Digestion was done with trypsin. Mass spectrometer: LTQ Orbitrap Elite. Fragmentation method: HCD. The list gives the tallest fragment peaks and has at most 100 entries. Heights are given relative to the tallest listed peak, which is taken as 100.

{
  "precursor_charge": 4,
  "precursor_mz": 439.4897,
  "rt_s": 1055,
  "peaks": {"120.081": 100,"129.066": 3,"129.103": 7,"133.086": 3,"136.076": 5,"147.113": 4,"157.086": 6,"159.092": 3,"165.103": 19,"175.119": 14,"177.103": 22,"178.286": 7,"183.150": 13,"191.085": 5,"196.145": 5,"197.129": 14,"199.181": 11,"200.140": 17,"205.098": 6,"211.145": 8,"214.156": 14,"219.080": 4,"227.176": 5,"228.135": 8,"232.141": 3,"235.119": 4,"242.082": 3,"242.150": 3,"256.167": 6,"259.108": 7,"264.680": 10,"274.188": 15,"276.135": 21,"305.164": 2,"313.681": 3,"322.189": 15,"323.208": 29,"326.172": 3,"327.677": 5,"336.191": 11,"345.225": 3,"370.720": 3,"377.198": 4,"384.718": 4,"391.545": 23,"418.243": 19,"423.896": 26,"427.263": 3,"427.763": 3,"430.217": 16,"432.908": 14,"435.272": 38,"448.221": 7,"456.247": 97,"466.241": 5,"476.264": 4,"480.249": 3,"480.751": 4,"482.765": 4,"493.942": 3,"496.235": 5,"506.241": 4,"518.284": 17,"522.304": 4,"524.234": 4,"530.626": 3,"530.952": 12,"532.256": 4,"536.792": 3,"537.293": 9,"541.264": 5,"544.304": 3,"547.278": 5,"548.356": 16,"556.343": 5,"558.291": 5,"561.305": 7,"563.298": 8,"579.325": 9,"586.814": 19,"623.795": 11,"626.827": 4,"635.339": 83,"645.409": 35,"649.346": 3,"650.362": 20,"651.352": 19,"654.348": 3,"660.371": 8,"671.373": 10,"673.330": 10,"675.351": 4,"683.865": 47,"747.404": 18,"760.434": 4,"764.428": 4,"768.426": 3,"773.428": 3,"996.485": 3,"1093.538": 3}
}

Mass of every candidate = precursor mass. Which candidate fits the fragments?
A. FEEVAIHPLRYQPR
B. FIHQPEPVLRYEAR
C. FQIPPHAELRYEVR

Choice C, FQIPPHAELRYEVR.

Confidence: 99%
Ion assignments:
120.081  F immonium
136.076  Y immonium
175.119  y(1)
183.150  int IP-CO
211.145  int IP
214.156  int QI-CO
235.119  int PH
242.150  int QI
259.108  b(2)-NH3
274.188  y(2)
276.135  b(2)
391.545  y(9)(3+)
418.243  y(6)(2+)
423.896  y(10)(3+)
456.247  y(11)(3+)
482.765  y(7)(2+)
493.942  y(12)(3+)
518.284  y(8)(2+)
532.256  int PPHAE
586.814  y(9)(2+)
626.827  y(10)-NH3(2+)
635.339  y(10)(2+)
675.351  y(11)-NH3(2+)
683.865  y(11)(2+)